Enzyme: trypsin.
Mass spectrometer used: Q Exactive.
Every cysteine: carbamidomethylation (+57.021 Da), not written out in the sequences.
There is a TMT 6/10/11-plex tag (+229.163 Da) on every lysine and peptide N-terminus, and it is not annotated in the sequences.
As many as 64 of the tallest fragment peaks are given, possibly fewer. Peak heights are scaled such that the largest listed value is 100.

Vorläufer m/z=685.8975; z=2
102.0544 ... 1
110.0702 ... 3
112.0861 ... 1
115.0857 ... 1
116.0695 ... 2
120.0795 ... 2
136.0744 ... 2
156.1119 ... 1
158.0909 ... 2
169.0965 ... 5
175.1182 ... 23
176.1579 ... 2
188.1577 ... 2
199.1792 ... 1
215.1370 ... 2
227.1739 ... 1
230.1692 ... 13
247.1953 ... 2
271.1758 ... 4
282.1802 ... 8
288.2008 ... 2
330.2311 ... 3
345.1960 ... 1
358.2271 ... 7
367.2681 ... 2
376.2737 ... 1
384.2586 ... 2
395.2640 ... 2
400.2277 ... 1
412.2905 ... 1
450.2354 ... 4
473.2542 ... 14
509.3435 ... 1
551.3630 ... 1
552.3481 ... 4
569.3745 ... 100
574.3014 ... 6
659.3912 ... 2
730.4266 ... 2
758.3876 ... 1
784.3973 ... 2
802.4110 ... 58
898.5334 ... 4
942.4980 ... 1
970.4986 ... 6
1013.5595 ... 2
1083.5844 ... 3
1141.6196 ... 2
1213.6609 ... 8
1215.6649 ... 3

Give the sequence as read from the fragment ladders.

The neutral mass calculated from the precursor m/z 685.8975 and charge 2+ is 1369.780 Da.

Take water plus a proton (19.018) as the start and read the y series from the C-terminus:
y1 175.1182: +156.1004 = R
y2 288.2008: +113.0826 = L/I
y(n) 569.3745: +281.1737 = a gap, left open
y(n) 898.5334: +329.1589 = a gap, left open
y(n) 1013.5595: +115.0261 = D
The gap from the last y ion to the whole peptide (MH+) is 357.23, which corresponds to Q with the terminal +229.16

b series, read from the N-terminus, beginning at a proton (1.007):
b1 358.2271: +357.2198 = Q with the terminal +229.16
b2 473.2542: +115.0271 = D
b3 574.3014: +101.0472 = T
b5 802.4110: +228.1096 = a gap, perhaps D + L/I, or E + V, or M + P
b7 970.4986: +168.0876 = a gap, perhaps A + P
b8 1083.5844: +113.0858 = L/I
Remainder from the last b ion to MH+ minus water: 269.19 = a gap, perhaps L/I + R

So far the sequence reads QDT{228.1096}{168.0876}LLR, with masses in place of the unread parts. Mass does not tell L from I, so L stands for either.

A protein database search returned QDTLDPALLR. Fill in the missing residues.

LD accounts for the 228.1096 gap (calc. 228.111).
PA accounts for the 168.0876 gap (calc. 168.090).
Peptide mass: 1369.777 Da (calculated).

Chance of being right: 99%
Fragment matches:
imm. R-NH3 112.0861
y1-NH3 158.0909
internal PA 169.0965
y1 175.1182
internal LL-CO 199.1792
internal TL 215.1370
internal LL 227.1739
whole tag 230.1692
y2-NH3 271.1758
internal PAL 282.1802
y2 288.2008
a1 330.2311
b1 358.2271
y3-NH3 384.2586
internal PALL 395.2640
b2 473.2542
y5-NH3 552.3481
y5 569.3745
b3 574.3014
b5-H2O 784.3973
b5 802.4110
y8 898.5334
b7 970.4986
y9 1013.5595
b8 1083.5844